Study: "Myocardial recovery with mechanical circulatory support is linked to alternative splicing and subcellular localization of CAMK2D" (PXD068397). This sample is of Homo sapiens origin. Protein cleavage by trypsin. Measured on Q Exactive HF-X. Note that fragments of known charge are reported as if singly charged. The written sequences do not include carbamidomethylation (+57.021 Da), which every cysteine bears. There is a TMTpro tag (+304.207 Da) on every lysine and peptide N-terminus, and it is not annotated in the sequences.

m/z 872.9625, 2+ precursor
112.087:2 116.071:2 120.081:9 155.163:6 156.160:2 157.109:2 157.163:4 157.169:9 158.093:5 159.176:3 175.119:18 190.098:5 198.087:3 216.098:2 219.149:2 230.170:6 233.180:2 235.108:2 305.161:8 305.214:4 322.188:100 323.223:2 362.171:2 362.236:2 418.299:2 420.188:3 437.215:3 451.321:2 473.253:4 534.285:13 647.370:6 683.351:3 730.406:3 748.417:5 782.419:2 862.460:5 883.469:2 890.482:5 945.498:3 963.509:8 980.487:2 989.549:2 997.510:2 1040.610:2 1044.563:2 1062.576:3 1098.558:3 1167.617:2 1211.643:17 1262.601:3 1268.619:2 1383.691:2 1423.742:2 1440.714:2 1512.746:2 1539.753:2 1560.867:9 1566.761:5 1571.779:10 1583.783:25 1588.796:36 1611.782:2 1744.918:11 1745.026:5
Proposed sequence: GGDLTNTVFVDFR
Chance of being right: 99%
PTMs: only the fixed ones | Error: -0.7 ppm | Intensity explained: 61% | Cleavages seen: 10 of 12 | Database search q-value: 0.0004 | Measured neutral mass: 1743.910 Da | Residues whose order the peaks leave open: G2-D3, F9-V10
Peak annotations: immonium R-NH3 at 112.087, immonium F at 120.081, y1-H2O at 157.109, y1-NH3 at 158.093, y1 at 175.119, internal TN-H2O at 198.087, internal TN at 216.098, y2-NH3 at 305.161, intact tag at 305.214, y2 at 322.188, internal FVD at 362.171, b1 at 362.236, y3-NH3 at 420.188, y3 at 437.215, b3 at 534.285, b4 at 647.370, y5 at 683.351, b5-H2O at 730.406, b5 at 748.417, y6 at 782.419, b6 at 862.460, y7 at 883.469, b7-H2O at 945.498, b7 at 963.509, y8-NH3 at 980.487, y8 at 997.510, b8-H2O at 1044.563, b8 at 1062.576, y9 at 1098.558, y10 at 1211.643, y12 at 1383.691, b11 at 1423.742, parent at 1744.918